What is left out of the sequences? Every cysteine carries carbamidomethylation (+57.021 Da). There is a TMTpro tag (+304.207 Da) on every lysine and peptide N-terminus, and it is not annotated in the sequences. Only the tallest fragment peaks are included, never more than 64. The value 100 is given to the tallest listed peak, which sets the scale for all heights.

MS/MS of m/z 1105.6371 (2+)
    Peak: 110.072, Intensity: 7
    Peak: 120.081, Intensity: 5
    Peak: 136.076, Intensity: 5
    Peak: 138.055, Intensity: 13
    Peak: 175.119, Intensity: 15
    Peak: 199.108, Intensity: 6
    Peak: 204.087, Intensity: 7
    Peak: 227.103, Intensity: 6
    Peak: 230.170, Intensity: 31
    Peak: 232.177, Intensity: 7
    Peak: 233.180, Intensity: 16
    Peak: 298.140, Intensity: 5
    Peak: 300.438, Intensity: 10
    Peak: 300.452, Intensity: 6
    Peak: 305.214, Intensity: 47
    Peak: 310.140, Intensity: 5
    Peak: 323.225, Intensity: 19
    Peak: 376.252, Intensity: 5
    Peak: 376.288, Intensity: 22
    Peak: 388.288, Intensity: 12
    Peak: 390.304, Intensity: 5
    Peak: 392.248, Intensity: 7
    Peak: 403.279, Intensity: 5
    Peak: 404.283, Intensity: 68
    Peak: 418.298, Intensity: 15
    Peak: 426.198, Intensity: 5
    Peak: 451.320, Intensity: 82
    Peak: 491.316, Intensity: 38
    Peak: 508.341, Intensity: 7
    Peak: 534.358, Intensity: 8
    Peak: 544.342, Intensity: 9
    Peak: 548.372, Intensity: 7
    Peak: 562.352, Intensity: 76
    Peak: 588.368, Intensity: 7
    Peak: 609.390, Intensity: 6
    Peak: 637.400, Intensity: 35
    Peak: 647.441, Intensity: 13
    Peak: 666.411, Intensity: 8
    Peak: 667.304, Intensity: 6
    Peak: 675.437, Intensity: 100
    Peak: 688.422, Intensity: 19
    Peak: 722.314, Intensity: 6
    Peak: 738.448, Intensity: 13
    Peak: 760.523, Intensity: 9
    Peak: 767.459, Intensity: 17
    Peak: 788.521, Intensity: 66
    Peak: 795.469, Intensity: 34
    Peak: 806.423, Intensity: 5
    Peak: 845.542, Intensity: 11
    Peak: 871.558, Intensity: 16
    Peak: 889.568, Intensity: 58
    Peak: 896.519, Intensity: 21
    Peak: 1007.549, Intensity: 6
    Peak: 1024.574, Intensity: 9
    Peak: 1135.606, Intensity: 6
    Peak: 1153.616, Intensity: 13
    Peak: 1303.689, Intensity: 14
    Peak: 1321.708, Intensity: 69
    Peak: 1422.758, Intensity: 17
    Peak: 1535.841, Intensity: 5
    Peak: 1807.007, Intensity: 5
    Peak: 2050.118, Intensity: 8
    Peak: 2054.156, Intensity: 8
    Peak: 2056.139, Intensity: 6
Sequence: VSALLTPAEQTGTWK (99%)
Chemical formula: C88[13C]14H166N20[15N]4O29
Calculated mass: 2209.2604 Da
Matched intensity: 73%
Bond coverage: 13 of 14
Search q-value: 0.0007
Protein: Apolipoprotein B-100 (APOB, P04114)
Residues: 1968-1982
Labelled peaks: 675.437 (b4), 451.320 (y1), 562.352 (b3), 1321.708 (y9), 404.283 (b1), 788.521 (b5), 889.568 (b6), 305.214 (cleaved tag), 491.316 (b2), 637.400 (y2), 795.469 (y4), 376.288 (a1), 896.519 (y5), 1422.758 (y10), 871.558 (b6-18), 1303.689 (y9-18), 647.441 (a4), 738.448 (y3), 1153.616 (y7), 1024.574 (y6), 544.342 (b3-18), 760.523 (a5), 534.358 (a3), 1007.549 (y6-17), 199.108 (internal TP), 1135.606 (y7-18), 426.198 (internal PAEQ), 298.140 (internal PAE), 1535.841 (y11), 1807.007 (y14)

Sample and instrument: Organism: Homo sapiens. The digest was prepared with trypsin. Spectra were acquired on Q Exactive HF-X. Processing: isotope clusters collapsed and converted to charge 1; other peaks left as measured.